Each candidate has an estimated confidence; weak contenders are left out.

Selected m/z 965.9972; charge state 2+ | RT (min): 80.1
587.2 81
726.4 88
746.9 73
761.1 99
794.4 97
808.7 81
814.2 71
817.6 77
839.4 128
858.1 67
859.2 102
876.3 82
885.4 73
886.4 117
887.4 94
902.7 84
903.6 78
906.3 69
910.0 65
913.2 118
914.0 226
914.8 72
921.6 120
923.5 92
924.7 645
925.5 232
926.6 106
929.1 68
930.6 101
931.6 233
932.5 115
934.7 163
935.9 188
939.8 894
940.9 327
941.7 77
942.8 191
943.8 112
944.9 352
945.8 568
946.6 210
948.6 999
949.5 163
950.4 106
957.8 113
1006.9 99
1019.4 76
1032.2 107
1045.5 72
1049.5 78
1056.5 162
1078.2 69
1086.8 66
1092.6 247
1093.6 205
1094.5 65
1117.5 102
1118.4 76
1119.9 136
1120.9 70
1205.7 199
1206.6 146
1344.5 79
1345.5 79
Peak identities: 587.2 = b6; 808.7 = y15++; 859.2 = y16++; 886.4 = y8; 1045.5 = b10; 1117.5 = y10; 1118.4 = y10 iso1; 1344.5 = y12; 1345.5 = y12 iso1
Plausible peptides:
1. DVTSAINLC[+57.0215]AN[+0.9840]GALELLR - very low, 15%
2. ISSIPNNLC[+57.0215]QEQKMLR - very low, 10%
3. none of these - medium, 75%
The fragments do not clearly separate these candidates.

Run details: The enzyme used for digestion was trypsin. The fragmentation method was CID. Fragments were measured at unit resolution, so match them within 0.5 m/z.